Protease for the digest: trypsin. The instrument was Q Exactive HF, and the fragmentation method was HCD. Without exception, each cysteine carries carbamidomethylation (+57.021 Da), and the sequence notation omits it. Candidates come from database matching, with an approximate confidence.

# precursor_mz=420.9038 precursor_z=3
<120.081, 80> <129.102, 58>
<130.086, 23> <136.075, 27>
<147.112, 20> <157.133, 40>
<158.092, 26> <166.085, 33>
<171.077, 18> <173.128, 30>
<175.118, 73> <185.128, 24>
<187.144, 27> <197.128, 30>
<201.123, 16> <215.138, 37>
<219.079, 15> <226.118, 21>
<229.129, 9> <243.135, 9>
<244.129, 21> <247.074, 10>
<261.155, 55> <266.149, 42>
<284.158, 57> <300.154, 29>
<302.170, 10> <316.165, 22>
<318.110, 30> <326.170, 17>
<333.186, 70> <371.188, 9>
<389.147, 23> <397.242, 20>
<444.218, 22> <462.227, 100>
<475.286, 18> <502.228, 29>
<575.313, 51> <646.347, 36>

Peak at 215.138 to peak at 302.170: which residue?
Delta = 87.032; match: serine (S) (residue mass 87.032).

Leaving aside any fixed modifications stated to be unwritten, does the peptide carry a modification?
Modifications to report: none.

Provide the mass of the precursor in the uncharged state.
Multiplying (m/z − 1.00728) by 3 gives a neutral mass of 1259.690 Da.

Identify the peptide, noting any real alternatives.
- LTSLLEETLNK: high, 99%

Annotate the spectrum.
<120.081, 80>[?] <129.102, 58>[y1-H2O]
<130.086, 23>[y1-NH3] <136.075, 27>[?]
<147.112, 20>[y1] <157.133, 40>[?]
<158.092, 26>[?] <166.085, 33>[?]
<171.077, 18>[?] <173.128, 30>[?]
<175.118, 73>[?] <185.128, 24>[?]
<187.144, 27>[a2] <197.128, 30>[b2-H2O]
<201.123, 16>[?] <215.138, 37>[b2]
<219.079, 15>[?] <226.118, 21>[?]
<229.129, 9>[?] <243.135, 9>[?]
<244.129, 21>[y2-NH3] <247.074, 10>[?]
<261.155, 55>[y2] <266.149, 42>[?]
<284.158, 57>[b3-H2O] <300.154, 29>[?]
<302.170, 10>[b3] <316.165, 22>[?]
<318.110, 30>[?] <326.170, 17>[?]
<333.186, 70>[?] <371.188, 9>[?]
<389.147, 23>[?] <397.242, 20>[b4-H2O]
<444.218, 22>[?] <462.227, 100>[?]
<475.286, 18>[y4] <502.228, 29>[?]
<575.313, 51>[?] <646.347, 36>[?]

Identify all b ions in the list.
b2 and b3.

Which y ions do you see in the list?
y1, y2 and y4.